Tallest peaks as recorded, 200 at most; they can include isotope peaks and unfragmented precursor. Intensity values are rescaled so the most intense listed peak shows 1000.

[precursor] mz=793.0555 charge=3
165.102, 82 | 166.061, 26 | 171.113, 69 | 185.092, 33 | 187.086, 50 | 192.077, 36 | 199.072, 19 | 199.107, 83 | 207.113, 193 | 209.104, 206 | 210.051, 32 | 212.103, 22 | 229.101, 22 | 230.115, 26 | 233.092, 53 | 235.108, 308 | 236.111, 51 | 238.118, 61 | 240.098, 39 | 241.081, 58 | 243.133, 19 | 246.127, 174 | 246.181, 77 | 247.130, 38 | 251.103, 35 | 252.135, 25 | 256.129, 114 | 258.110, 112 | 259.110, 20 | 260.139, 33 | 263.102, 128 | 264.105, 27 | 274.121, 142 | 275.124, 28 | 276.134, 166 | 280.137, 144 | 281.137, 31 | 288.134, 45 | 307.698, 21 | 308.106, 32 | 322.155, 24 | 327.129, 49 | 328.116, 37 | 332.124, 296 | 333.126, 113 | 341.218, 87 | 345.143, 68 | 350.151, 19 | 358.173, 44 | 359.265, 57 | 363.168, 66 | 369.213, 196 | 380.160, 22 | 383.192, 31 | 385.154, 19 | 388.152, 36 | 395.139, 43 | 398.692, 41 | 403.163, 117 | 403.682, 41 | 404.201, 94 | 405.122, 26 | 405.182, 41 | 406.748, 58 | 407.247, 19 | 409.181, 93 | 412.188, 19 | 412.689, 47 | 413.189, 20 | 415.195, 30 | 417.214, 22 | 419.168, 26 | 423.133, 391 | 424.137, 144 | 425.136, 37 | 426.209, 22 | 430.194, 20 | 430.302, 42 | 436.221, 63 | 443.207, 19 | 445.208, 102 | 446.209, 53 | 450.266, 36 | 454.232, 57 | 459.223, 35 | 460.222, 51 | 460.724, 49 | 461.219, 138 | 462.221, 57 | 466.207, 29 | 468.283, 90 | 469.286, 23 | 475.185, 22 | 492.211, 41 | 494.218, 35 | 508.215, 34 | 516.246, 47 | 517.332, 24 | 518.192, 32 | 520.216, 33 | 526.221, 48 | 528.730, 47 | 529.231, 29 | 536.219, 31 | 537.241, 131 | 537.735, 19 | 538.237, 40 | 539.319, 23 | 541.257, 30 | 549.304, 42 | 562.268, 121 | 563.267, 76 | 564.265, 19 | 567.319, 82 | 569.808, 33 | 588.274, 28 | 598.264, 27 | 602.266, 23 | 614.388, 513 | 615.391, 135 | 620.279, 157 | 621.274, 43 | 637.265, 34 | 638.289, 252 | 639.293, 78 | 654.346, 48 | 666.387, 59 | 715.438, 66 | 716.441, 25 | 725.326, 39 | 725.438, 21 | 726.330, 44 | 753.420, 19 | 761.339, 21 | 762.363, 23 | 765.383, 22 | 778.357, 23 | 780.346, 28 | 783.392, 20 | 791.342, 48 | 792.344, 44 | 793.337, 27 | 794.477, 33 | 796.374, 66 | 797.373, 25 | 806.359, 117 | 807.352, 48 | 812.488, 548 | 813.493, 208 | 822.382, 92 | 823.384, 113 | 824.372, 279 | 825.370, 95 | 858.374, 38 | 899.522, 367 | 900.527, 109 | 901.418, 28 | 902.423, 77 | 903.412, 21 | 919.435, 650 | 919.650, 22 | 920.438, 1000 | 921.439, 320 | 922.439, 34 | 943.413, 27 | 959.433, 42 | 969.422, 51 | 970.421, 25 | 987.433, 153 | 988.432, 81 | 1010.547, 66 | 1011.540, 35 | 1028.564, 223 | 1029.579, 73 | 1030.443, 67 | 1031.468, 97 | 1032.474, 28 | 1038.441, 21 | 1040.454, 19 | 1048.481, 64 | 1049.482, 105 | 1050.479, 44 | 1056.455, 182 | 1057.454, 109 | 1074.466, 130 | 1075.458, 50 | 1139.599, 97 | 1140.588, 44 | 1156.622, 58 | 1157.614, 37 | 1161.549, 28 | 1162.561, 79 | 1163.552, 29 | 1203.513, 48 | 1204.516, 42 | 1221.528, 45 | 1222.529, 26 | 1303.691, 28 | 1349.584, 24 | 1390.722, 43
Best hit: AHAEQTWYSFQESPTPSAIVK
Assignment confidence: very high, 99%
Explained intensity: 42%; Backbone bonds with an ion: 18 of 20; From protein: MICOS complex subunit MIC27 (moma-1, Q21154); Neutral mass: 2376.145 Da; Stretches of unproven order: A1-H2, V20-K21
Ions assigned:
209.104 b2
238.118 PSA-H2O internal
246.181 y2
256.129 PSA internal
280.137 b3
307.698 y6^2
327.129 QES-H2O internal
345.143 QES internal
359.265 y3
363.168 SFQ internal
369.213 PSAI internal
383.192 SPTP internal
403.682 b7-H2O^2
406.748 y8^2
407.247 y8^2 isotope
409.181 b4
412.689 b7^2
413.189 b7^2 isotope
430.194 AEQT internal
430.302 y4
450.266 y9^2
454.232 PTPSA internal
466.207 HAEQ internal
468.283 PSAIV internal
469.286 PSAIV internal isotope
492.211 SFQE internal
494.218 b8^2
517.332 y5
520.216 b5-NH3
528.730 b9-H2O^2
529.231 b9-H2O^2 isotope
537.241 b5
537.735 b9^2
569.808 y11-H2O^2
602.266 b10-H2O^2
614.388 y6
615.391 y6 isotope
620.279 b6-H2O
638.289 b6
639.293 b6 isotope
715.438 y7
716.441 y7 isotope
796.374 a7
797.373 a7 isotope
806.359 b7-H2O
812.488 y8
813.493 y8 isotope
824.372 b7
825.370 b7 isotope
899.522 y9
900.527 y9 isotope
959.433 a8
969.422 b8-H2O
970.421 b8-H2O isotope
987.433 b8
988.432 b8 isotope
1010.547 y10-H2O
1028.564 y10
1056.455 b9-H2O
1057.454 b9-H2O isotope
1074.466 b9
1139.599 y11-NH3
1156.622 y11
1203.513 b10-H2O
1204.516 b10-H2O isotope
1221.528 b10
1222.529 b10 isotope
1303.691 y12
1349.584 b11
1390.722 y13

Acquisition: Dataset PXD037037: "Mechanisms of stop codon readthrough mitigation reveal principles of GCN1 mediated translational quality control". The study's record names Caenorhabditis elegans and Homo sapiens. Proteolysis: trypsin. Recorded with HCD fragmentation (instrument: Q Exactive HF).